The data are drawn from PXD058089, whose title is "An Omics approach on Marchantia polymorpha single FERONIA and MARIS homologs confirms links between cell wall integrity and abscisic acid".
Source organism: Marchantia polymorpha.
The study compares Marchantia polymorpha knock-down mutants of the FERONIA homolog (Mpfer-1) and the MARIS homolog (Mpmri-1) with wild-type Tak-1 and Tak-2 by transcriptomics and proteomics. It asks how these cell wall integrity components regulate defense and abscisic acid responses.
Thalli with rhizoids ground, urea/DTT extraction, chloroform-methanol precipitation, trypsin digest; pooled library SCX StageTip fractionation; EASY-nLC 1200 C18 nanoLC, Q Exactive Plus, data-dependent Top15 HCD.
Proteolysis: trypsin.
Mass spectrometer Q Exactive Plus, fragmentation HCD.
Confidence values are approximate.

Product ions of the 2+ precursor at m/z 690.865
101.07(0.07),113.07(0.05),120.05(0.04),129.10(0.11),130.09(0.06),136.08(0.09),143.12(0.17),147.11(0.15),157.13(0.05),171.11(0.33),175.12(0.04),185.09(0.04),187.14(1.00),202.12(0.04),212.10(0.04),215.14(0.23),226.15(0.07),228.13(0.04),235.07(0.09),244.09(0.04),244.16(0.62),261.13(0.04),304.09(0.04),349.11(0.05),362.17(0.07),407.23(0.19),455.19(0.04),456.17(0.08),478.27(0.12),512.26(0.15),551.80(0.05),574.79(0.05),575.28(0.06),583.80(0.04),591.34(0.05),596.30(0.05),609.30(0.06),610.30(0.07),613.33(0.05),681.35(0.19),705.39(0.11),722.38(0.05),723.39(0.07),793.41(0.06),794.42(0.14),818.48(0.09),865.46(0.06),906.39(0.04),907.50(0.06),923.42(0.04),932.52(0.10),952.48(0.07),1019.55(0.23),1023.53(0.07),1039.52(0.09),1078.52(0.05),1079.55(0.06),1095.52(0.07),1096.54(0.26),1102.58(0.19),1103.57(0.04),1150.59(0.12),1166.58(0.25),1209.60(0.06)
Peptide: TIM[Oxidation]SNLNLAYPK 99%
Calculated mass: 1379.7119 Da | Precursor neutral mass: 1379.715 Da | Stretches of unproven order: T1-I2
Peak annotations: y1-18 = 129.10 | y1-17 = 130.09 | imm(Y) = 136.08 | y1 = 147.11 | a2 = 187.14 | b2 = 215.14 | y2-18 = 226.15 | internal-NL = 228.13 | internal-M[Oxidation]S = 235.07 | y2 = 244.16 | internal-IM[Oxidation] = 261.13 | internal-M[Oxidation]SN = 349.11 | b3 = 362.17 | y3 = 407.23 | y4 = 478.27 | y10-64^2+ = 551.80 | y10-18^2+ = 574.79 | y10-17^2+ = 575.28 | y10^2+ = 583.80 | y5 = 591.34 | y6 = 705.39 | y7 = 818.48 | y8 = 932.52 | y9 = 1019.55 | y10-64 = 1102.58 | y10 = 1166.58